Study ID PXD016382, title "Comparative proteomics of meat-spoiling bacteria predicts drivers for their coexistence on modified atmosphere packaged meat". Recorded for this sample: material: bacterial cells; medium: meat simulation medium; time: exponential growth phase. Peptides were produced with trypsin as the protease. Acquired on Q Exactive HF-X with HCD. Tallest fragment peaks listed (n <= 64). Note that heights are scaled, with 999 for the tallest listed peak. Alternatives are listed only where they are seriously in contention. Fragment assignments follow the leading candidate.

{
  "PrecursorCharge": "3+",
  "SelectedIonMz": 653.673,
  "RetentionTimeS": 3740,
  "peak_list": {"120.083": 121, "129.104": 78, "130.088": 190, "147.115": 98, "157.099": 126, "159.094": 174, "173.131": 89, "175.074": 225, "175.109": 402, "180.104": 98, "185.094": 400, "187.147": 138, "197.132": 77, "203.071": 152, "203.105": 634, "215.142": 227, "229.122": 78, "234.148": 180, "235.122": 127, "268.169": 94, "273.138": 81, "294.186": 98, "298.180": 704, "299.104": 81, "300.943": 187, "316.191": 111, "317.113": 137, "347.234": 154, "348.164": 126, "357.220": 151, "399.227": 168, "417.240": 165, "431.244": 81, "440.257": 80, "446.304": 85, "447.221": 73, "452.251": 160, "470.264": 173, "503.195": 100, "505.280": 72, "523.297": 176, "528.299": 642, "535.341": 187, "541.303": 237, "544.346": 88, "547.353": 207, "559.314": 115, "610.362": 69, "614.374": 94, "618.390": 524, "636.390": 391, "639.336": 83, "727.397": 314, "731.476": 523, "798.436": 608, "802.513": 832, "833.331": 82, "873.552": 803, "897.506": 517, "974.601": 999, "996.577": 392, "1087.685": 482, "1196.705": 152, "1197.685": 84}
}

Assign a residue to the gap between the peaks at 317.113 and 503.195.
A difference of 186.082 is observed; it matches tryptophan (W), residue mass 186.079.

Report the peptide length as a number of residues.
It has 17 residues.

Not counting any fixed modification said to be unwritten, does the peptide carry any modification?
Yes, specifically oxidation on M6.

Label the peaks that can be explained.
- 147.115: y1 +K
- 294.186: y2 +F
- 431.244: y3 +H
- 528.299: y4 +P
- 727.397: y6 +AQ
- 798.436: y7 +A
- 897.506: y8 +V
- 996.577: y9 +V
- 1196.705: y11 +SI
- 203.071: b2 +DS
- 317.113: b3 +N
- 503.195: b4 +W
- 129.104: y1-H2O
- 130.088: y1-NH3
- 639.336: y5-NH3
- 299.104: b3-H2O
- 833.331: b7-NH3
- 175.074: a2
- 348.164: LM[+15.9949]S internal
- 120.083: Imm-F
- 159.094: Imm-W

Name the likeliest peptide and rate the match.
1. DSNWLM[+15.9949]SIVVAAQPHFK, probability 99%

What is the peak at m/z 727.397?
The identity of the m/z 727.397 peak is y6: the last 6 residues (AQPHFK), charge 1+.

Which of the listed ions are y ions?
y1, y2, y3, y4, y6, y7, y8, y9 and y11.